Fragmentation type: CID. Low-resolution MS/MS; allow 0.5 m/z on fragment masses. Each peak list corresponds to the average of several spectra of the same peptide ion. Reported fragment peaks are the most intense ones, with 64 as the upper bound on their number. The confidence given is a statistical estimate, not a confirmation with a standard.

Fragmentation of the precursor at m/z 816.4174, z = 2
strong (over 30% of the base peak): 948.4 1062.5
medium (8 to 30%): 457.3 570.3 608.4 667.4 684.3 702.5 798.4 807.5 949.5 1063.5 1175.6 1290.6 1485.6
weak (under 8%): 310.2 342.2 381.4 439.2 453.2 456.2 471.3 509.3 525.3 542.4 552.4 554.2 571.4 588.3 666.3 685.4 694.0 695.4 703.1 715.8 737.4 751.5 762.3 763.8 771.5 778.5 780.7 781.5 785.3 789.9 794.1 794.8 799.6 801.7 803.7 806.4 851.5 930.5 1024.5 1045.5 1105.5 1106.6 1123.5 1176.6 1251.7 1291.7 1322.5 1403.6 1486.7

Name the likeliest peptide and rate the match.
VELDINPNEVQAYK [99%]

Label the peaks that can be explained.
y2 +YK = 310.2 | y4 +QA = 509.3 | y5 +V = 608.4 | y6 +E = 737.4 | y7 +N = 851.5 | y8 +P = 948.4 | y9 +N = 1062.5 | y10 +I = 1175.6 | y10^2 = 588.3 | y11 +D = 1290.6 | y12^2 +L = 702.5 | b3 +VEL = 342.2 | b4 +D = 457.3 | b5 +I = 570.3 | b6 +N = 684.3 | b7 +P = 781.5 | b9 +NE = 1024.5 | b10 +V = 1123.5 | b11 +Q = 1251.7 | b12 +A = 1322.5 | b13 +Y = 1485.6 | y8-H2O = 930.5 | y9-NH3 = 1045.5 | b4-H2O = 439.2 | b5-H2O = 552.4 | b6-H2O = 666.3 | b6-NH3 = 667.4 | b10-H2O = 1105.5 | b10-NH3 = 1106.6 | a5 = 542.4 | prec-H2O^2 = 807.5 | b5 iso1 = 571.4 | b6 iso1 = 685.4 | y8 iso1 = 949.5 | y9 iso1 = 1063.5 | y10 iso1 = 1176.6 | y11 iso1 = 1291.7 | b13 iso1 = 1486.7